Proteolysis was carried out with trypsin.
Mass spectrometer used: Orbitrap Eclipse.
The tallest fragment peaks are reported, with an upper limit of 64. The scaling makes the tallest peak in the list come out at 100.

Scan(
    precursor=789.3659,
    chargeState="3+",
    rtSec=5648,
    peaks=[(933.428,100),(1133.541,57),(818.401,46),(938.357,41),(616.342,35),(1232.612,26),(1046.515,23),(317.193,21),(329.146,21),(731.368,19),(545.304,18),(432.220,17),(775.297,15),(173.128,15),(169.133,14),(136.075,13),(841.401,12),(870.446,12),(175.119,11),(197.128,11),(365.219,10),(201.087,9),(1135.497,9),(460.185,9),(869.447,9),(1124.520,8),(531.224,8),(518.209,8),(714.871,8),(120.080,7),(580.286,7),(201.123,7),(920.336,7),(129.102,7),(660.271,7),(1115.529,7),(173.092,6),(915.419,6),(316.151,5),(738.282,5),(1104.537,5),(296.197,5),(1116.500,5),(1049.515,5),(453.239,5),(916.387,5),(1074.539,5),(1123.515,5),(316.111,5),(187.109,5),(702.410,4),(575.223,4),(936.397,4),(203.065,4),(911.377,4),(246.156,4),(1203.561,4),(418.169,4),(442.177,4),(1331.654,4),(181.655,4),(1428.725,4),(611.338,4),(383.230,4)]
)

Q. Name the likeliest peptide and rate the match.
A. {"AEQMAEDYPVVSIDSDALDAAR": "99%"}

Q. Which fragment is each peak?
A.
136.075 imm Y
169.133 internal-PV-CO
173.092 a2
173.128 internal-SI-CO
175.119 y1
187.109 internal-VS
197.128 internal-PV
201.087 b2
201.123 internal-SI
203.065 internal-DS
246.156 y2
296.197 internal-PVV
316.111 internal-AED
316.151 internal-SID
317.193 y3
329.146 b3
383.230 internal-PVVS
432.220 y4
442.177 b4-H2O
460.185 b4
531.224 b5
545.304 y5
611.338 internal-PVVSID
616.342 y6
660.271 b6
714.871 y14 2+
731.368 y7
775.297 b7
818.401 y8
915.419 y9-H2O
933.428 y9
938.357 b8
1046.515 y10
1115.529 y11-H2O
1133.541 y11
1232.612 y12
1428.725 y14

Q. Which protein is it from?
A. Conserved protein (Rv2683, I6X540), residues 21 to 42.

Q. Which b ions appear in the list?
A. b2, b3, b4, b5, b6, b7 and b8.

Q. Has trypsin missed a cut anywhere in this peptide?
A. No, none.

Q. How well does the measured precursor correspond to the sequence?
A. +0.6 ppm, based on a calculated m/z of 789.3654.